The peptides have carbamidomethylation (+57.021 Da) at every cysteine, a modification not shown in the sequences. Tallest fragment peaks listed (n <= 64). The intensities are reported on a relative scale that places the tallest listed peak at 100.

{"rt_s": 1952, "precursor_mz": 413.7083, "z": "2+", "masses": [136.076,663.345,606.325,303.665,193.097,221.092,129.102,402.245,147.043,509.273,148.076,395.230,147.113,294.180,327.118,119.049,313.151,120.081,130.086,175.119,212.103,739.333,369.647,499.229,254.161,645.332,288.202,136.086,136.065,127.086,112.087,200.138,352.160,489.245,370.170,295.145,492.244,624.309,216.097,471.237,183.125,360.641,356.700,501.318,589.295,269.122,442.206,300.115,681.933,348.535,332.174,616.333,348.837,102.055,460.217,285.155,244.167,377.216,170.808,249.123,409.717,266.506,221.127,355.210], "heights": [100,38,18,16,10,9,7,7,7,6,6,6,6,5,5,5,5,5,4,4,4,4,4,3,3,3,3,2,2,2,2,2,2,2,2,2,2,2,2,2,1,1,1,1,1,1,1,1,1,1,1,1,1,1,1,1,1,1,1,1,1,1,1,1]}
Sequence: YGPNTFK (99%)
Modified residues: none
Bond coverage: 6 of 6
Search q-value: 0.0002
Organism: Marchantia polymorpha
Assignments: 136.076 is immonium Y | 663.345 is y6 | 606.325 is y5 | 303.665 is y5^2 | 193.097 is a2 | 221.092 is b2 | 129.102 is y1-18 | 509.273 is y4 | 395.230 is y3 | 147.113 is y1 | 294.180 is y2 | 313.151 is int PNT | 120.081 is immonium F | 130.086 is y1-17 | 212.103 is int PN | 645.332 is y6-18 | 370.170 is int GPNT | 492.244 is y4-17 | 216.097 is int NT | 589.295 is y5-17 | 269.122 is int GPN | 332.174 is y6^2 | 460.217 is int PNTF | 377.216 is y3-18 | 249.123 is int TF | 221.127 is int TF-28
Further peaks fit a co-eluting peptide: RPTGPDDVNLR, charge 3, m/z 413.89; its peaks: 175.119 is y1 | 254.161 is b2 | 288.202 is y2 | 355.210 is b3 | 402.245 is y3 | 624.309 is b6 | 739.333 is b7

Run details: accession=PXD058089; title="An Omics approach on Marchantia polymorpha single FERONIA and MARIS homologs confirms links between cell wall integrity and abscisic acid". The sample was prepared from Marchantia polymorpha. Recorded for this sample: run type: fraction series; material: thallus with rhizoids; pooled conditions: Tak-1, Tak-2, Mpfer-1, Mpmri-1; extract: strong cation exchange fractionation; fraction: SCX fraction 8. The protease used was trypsin. Run on Q Exactive Plus, fragmented with HCD.